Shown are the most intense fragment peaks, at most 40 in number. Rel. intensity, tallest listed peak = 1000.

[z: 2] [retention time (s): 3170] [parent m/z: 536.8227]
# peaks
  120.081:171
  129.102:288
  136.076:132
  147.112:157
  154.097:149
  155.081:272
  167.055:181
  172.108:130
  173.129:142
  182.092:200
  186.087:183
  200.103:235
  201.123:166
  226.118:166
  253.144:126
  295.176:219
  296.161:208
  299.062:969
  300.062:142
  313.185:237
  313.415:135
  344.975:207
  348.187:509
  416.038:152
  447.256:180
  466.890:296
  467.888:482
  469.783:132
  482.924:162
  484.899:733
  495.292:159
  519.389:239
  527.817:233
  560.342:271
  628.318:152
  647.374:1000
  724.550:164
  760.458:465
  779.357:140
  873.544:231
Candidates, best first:
* QALLSIVSNK (99%)
Chemical formula: C47H85N13O15
Share of listed intensity explained: 48%
Protein: Beta-lactamase-related domain-containing protein (THSYN_27055, A0A2K8UFB4)
Taxon: Candidatus Thiodictyon
Precursor neutral mass: 1071.631 Da
Peak annotations: 147.112 (y1), 348.187 (y3), 447.256 (y4), 560.342 (y5), 647.374 (y6), 760.458 (y7), 873.544 (y8), 200.103 (b2), 313.185 (b3), 129.102 (y1-H2O), 182.092 (b2-H2O), 295.176 (b3-H2O), 296.161 (b3-NH3), 495.292 (b5-H2O), 172.108 (a2), 527.817 (parent-H2O++), 173.129 (int(LS-CO)), 201.123 (int(LS))

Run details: Origin (species): Candidatus Thiodictyon syntrophicum str. Cad16. The proteins had been digested by trypsin. Instrument: Q Exactive, HCD.